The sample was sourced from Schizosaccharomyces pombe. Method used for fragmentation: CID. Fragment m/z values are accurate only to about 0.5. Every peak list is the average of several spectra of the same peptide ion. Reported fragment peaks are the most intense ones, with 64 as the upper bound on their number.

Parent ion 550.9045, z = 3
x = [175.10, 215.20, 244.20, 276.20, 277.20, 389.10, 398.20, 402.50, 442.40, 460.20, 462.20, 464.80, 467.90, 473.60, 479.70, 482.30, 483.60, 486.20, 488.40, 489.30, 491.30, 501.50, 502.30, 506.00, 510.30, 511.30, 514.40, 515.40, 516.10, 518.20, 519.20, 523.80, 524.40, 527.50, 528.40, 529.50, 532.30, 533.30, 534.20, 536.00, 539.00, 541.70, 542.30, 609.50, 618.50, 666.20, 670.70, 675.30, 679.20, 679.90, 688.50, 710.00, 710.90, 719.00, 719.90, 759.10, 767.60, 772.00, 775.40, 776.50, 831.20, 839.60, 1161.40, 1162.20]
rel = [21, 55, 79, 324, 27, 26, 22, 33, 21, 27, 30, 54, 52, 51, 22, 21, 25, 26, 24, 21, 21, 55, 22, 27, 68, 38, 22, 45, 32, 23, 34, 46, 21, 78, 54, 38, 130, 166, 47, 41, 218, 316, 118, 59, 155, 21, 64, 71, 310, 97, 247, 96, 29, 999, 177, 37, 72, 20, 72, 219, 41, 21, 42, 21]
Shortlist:
1. VDSNESSEHFQDTR [confident, 99%]
Mods: none; Monoisotopic mass: 1649.6918 Da; Explained intensity: 48%; Cleavages seen: 8 of 13; Residues whose order the peaks leave open: E5-S6, S7-F10, Q11-D12
Annotation:
y1	175.10
b2	215.20
y2	276.20
b4-H2O	398.20
y8++	510.30
y4	519.20
y10++	618.50
y11++	675.30
b12-H2O++	679.20
b12++	688.50
y12-H2O++	710.00
y12++	719.00
y13++	776.50